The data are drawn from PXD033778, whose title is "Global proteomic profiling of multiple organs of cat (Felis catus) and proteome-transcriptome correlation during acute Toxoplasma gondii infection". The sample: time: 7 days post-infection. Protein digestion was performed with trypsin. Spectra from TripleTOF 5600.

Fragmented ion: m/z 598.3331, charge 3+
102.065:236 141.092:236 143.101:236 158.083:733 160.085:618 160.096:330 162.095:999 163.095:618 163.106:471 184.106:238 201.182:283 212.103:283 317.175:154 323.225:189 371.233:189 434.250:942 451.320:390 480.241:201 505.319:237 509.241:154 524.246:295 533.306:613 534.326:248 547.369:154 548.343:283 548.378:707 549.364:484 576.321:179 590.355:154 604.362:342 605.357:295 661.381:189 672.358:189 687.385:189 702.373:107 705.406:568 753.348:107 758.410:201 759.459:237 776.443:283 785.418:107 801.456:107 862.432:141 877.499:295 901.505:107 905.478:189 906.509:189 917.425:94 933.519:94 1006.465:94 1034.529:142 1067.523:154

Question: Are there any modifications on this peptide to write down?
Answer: Reportable modification: yes; an iTRAQ 8-plex tag on the N-terminus and an iTRAQ 8-plex tag on K11.

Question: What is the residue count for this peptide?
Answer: Length: 11 residues.

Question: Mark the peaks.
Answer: y1 +K(+304.21) = 451.320 | y2 +P = 548.378 | y4 +PN = 759.459 | b1 +(+304.21)-E = 434.250 | b3 +VA = 604.362 | b4 +T = 705.406 | b5 +A = 776.443 | b6 +E = 905.478 | b7 +E = 1034.529 | b4-H2O = 687.385 | a2 = 505.319

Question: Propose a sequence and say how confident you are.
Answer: (+304.21)-EVATAEEPNPK(+304.21) (confidence 99%)

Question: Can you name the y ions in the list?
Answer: y1, y2 and y4.

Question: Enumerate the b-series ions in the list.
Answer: b1, b3, b4, b5, b6 and b7.

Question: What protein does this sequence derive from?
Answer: Nucleosome assembly protein 1 like 4 (NAP1L4, A0ABI7W9H2), residues 147 to 157.